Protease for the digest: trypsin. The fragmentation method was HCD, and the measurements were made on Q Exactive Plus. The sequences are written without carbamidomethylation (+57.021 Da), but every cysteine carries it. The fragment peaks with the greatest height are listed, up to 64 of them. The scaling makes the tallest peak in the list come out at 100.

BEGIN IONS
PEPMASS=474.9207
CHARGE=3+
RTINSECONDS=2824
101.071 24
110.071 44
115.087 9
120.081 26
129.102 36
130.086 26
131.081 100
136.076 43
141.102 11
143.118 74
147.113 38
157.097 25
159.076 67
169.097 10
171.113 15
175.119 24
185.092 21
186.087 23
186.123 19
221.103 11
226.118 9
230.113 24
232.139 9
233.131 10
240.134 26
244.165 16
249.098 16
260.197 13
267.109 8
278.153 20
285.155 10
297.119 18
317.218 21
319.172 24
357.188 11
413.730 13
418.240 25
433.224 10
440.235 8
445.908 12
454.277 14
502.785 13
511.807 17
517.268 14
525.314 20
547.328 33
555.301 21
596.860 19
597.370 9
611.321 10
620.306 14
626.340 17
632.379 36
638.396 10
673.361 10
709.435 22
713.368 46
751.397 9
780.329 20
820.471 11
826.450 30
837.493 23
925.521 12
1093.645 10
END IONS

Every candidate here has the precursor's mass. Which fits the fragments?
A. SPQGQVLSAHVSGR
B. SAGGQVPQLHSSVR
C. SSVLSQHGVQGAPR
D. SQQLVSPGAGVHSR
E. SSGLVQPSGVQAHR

SPQGQVLSAHVSGR, choice A. Matched b and y fragment ions: 13 for A, 4 for B, 1 for C, 4 for D and 1 for E.

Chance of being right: 0.99
Fragment ions: {"Imm-Q": 101.071, "Imm-H": 110.071, "a2": 157.097, "y1": 175.119, "b2": 185.092, "y2": 232.139, "y5++": 278.153, "a3": 285.155, "y3": 319.172, "y7++": 357.188, "y8++": 413.730, "y4": 418.240, "y13+++": 445.908, "y5": 555.301, "y12-NH3++": 611.321, "y6": 626.340, "y7": 713.368, "y8": 826.450, "y9": 925.521}